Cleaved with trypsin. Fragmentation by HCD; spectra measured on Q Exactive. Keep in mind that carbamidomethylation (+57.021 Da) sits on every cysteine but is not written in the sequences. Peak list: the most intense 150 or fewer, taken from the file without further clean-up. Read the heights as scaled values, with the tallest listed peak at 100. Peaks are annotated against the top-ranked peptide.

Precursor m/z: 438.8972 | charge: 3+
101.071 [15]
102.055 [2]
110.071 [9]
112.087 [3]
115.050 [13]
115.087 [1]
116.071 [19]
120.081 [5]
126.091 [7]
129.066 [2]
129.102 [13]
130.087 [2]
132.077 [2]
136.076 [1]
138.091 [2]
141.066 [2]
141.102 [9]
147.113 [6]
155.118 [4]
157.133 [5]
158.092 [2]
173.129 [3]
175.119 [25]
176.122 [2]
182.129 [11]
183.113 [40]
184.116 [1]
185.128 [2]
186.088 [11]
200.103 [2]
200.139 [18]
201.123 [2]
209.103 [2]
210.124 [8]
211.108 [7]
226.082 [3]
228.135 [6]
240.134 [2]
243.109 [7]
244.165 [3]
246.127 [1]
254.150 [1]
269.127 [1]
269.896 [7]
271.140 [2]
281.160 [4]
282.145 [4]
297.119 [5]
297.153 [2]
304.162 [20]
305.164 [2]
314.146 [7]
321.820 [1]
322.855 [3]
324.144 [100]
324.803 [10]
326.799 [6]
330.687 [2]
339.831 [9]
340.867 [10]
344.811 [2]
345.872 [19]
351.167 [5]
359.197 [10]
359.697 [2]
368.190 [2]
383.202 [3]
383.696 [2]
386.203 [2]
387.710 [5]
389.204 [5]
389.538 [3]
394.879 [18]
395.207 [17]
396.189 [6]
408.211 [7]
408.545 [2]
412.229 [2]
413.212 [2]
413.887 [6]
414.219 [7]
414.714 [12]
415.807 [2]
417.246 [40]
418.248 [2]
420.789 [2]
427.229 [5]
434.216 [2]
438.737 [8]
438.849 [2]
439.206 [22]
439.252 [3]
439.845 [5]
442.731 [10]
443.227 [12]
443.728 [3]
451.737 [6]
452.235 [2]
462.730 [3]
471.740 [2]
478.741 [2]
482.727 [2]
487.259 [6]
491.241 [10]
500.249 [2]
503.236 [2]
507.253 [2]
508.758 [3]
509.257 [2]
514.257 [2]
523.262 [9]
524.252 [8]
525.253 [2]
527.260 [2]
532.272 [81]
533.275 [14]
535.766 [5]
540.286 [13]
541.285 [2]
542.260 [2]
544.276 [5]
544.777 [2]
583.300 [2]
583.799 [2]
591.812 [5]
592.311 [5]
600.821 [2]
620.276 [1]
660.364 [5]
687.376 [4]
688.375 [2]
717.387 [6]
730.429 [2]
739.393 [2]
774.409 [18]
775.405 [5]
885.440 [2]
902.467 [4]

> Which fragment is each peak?
175.12 [y1], 304.16 [y2], 417.25 [y3], 532.27 [y4], 774.41 [y5], 387.71 [y5^2], 902.47 [y6], 451.74 [y6^2], 508.76 [y7^2], 544.28 [y8^2], 228.14 [b2], 413.21 [b4], 158.09 [y1-NH3], 514.26 [y4-H2O], 885.44 [y6-NH3], 442.73 [y6-H2O^2], 443.23 [y6-NH3^2], 500.25 [y7-NH3^2], 535.77 [y8-NH3^2], 210.12 [b2-H2O], 211.11 [b2-NH3], 281.16 [b3-H2O], 282.15 [b3-NH3], 395.21 [b4-H2O], 396.19 [b4-NH3], 523.26 [b5-H2O], 524.25 [b5-NH3], 383.20 [b6-H2O^2], 383.70 [b6-NH3^2], 101.07 [a1], 200.14 [a2], 186.09 [internal-AN], 243.11 [internal-NQ], 314.15 [internal-ANQ], 102.06 [Imm-E], 112.09 [Imm-R-NH3], 176.12 [y1 M+1], 305.16 [y2 M+1], 418.25 [y3 M+1], 443.73 [y6-NH3^2 M+1], 452.24 [y6^2 M+1], 509.26 [y7^2 M+1], 525.25 [b5-NH3 M+1], 533.28 [y4 M+1], 544.78 [y8^2 M+1]

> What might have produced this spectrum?
QVANQK[GG]DLER (confidence 99%)

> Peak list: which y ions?
y1, y2, y3, y4, y5, y6, y7 and y8.

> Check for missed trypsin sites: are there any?
Count: 0.

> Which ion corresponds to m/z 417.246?
The ion at m/z 417.246 is y3, corresponding to the last 3 residues (LER), charge 1+.